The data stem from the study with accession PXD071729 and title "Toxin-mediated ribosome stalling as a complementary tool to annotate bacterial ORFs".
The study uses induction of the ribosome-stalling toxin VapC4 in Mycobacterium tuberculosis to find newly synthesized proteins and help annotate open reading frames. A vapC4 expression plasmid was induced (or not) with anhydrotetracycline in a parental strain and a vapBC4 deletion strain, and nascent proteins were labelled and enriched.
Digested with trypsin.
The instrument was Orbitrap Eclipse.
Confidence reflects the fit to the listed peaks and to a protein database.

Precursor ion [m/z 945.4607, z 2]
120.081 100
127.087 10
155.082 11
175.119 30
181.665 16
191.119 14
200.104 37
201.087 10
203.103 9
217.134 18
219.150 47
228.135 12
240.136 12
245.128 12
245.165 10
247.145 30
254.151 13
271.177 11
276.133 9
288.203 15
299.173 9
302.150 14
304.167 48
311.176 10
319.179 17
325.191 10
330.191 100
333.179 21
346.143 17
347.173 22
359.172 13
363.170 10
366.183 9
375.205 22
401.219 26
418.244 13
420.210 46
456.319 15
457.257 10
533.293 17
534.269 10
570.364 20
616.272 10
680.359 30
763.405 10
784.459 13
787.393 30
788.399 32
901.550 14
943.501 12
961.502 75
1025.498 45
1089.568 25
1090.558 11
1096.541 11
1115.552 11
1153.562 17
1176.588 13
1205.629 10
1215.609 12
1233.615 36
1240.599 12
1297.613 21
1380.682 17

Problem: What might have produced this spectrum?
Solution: FVGAAFGSGAPTM[Oxidation]FLSGEK
Confidence: 99%
Alternatives: none

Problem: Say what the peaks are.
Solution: 120.08 imm. F; 961.50 y9-CH4SO; 304.17 b3; 219.15 a2; 420.21 y4; 1025.50 y9; 200.10 int GAA; 1233.62 y13-CH4SO; 247.15 b2; 680.36 y6; 1089.57 y11-CH4SO; 375.21 b4; 347.17 int GAAF; 1297.61 y13; 333.18 y3; 1380.68 y14-CH4SO; 1153.56 y11; 346.14 int PTM[Oxidation]; 533.29 y5; 1176.59 y12-CH4SO; 228.14 int VGA; 1240.60 y12; 1096.54 y10; 363.17 int AFGS; 763.41 y7-CH4SO; 299.17 int VGAA; 276.13 int AFG

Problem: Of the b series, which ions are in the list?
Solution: b2, b3 and b4.

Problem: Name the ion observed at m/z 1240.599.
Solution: The annotation at m/z 1240.599 is y12, which stands for the last 12 residues (SGAPTMFLSGEK), charge 1+.

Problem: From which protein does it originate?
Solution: ESX-1 secretion system protein EccCb1 (eccCb1, P9WNB1), residues 525 to 543.